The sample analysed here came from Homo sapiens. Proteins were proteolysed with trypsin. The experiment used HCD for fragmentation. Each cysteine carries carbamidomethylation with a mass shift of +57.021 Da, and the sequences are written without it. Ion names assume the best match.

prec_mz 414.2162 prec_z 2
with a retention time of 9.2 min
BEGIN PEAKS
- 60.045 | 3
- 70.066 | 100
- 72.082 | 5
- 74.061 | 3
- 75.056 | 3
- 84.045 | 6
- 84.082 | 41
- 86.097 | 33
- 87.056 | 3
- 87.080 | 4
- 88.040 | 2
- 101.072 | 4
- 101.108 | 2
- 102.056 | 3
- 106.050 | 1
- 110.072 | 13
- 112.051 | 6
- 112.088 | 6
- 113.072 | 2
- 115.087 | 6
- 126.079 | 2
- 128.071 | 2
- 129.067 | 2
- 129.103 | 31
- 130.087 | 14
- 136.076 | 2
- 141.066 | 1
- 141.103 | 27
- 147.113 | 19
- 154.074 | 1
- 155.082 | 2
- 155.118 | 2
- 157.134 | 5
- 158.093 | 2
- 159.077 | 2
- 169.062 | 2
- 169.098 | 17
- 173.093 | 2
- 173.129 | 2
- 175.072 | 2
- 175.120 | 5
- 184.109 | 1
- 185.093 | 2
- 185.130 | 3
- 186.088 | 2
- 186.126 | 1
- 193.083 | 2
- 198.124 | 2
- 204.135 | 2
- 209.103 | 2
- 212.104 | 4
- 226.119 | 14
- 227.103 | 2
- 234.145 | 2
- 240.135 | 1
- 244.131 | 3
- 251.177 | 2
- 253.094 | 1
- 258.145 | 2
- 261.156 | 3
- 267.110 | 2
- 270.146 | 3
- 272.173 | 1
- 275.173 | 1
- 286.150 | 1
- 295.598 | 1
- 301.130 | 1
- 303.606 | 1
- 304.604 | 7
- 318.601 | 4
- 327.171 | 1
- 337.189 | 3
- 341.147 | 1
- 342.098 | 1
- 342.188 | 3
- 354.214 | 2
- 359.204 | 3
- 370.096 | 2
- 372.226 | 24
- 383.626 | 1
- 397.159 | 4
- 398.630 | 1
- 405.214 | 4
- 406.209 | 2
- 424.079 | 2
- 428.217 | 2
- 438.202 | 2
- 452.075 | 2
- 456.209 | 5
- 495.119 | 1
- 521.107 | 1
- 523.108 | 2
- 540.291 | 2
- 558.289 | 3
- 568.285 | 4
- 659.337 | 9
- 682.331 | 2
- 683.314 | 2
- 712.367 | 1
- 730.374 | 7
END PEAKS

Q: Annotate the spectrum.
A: 147.113 (y1+ +K) | 275.173 (y2+ +Q) | 372.226 (y3+ +P) | 558.289 (y5+ +GE) | 659.337 (y6+ +T) | 730.374 (y7+ +A) | 169.098 (b2+ +PA) | 270.146 (b3+ +T) | 327.171 (b4+ +G) | 456.209 (b5+ +E) | 129.103 (y1-H2O+) | 130.087 (y1-NH3+) | 258.145 (y2-NH3+) | 354.214 (y3-H2O+) | 712.367 (y7-H2O+) | 438.202 (b5-H2O+) | 141.103 (a2+) | 428.217 (a5+) | 405.214 (precursor-H2O++) | 141.066 (internal TG-H2O) | 155.082 (internal AT-H2O) | 159.077 (internal TG) | 173.093 (internal AT) | 198.124 (internal PQ-CO) | 226.119 (internal PQ) | 227.103 (internal EP) | 70.066 (imm P) | 74.061 (imm T) | 84.045 (imm E-H2O) | 84.082 (imm K-NH3) | 101.072 (imm Q) | 101.108 (imm K) | 102.056 (imm E)

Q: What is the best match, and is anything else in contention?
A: PATGEPQK [very high, 99%]

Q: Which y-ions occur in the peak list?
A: y1, y2, y3, y5, y6 and y7.

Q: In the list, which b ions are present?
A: b2, b3, b4 and b5.

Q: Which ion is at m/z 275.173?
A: The peak at m/z 275.173 is y2+: the last 2 residues (QK), charge 1+.